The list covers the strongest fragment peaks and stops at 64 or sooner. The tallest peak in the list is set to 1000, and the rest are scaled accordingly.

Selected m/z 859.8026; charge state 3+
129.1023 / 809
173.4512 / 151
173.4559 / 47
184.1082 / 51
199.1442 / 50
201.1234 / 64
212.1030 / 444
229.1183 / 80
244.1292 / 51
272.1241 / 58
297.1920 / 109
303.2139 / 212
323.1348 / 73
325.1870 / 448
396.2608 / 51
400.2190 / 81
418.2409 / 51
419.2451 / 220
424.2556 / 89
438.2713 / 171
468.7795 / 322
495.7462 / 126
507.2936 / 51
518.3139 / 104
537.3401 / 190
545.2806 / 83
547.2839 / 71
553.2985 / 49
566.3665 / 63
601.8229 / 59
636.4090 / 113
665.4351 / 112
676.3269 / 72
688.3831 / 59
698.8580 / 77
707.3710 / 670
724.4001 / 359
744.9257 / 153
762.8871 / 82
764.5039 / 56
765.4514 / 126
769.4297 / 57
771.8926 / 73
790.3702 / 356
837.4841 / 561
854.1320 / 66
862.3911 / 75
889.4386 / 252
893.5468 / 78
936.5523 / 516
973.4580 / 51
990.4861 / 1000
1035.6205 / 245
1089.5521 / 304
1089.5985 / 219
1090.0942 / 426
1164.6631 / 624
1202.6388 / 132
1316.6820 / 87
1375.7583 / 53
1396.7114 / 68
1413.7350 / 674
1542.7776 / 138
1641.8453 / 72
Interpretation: N(+0.98)GVKPGGIIVVEPNLVTVNEEDRK, 0.95
Mods: deamidation on N1
Calculated monoisotopic mass: 2576.3810 Da
Precursor mass error: +1.9 ppm
Explained intensity: 91%
Backbone bonds with an ion: 17 of 23
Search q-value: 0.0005
Precursor neutral mass: 2576.386 Da
Assignments: 129.1023 is y1-H2O, 184.1082 is internal-PN-CO, 199.1442 is internal-VV, 201.1234 is internal-VT, 212.1030 is internal-PN, 229.1183 is internal-VE, 244.1292 is a3, 272.1241 is b3, 303.2139 is y2, 325.1870 is internal-PNL, 400.2190 is b4, 418.2409 is y3, 419.2451 is b9(2+), 424.2556 is internal-PNLV, 438.2713 is internal-PGGII, 468.7795 is b10(2+), 495.7462 is y8(2+), 518.3139 is b11(2+), 537.3401 is internal-PGGIIV, 545.2806 is y9(2+), 547.2839 is y4, 601.8229 is y10(2+), 676.3269 is y5, 688.3831 is b14(2+), 698.8580 is y12-NH3(2+), 707.3710 is y12(2+), 724.4001 is b8, 744.9257 is b15(2+), 762.8871 is y13-H2O(2+), 769.4297 is y21(3+), 771.8926 is y13(2+), 790.3702 is y6, 837.4841 is b9, 854.1320 is precursor-NH3(3+), 889.4386 is y7, 936.5523 is b10, 973.4580 is y8-NH3, 990.4861 is y8, 1035.6205 is b11, 1089.5521 is y9, 1089.5985 is y20(2+), 1090.0942 is y20(2+)+i, 1164.6631 is b12, 1202.6388 is y10, 1316.6820 is y11, 1375.7583 is b14, 1396.7114 is y12-NH3, 1413.7350 is y12, 1542.7776 is y13, 1641.8453 is y14

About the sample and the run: The study covers Sulfurospirillum multivorans and Sulfurospirillum cavolei NBRC 109482. Sample details: material: cells; extract: crude extract, short SDS gel cleanup. Protein cleavage by trypsin. Recorded with HCD fragmentation (instrument: Orbitrap Fusion).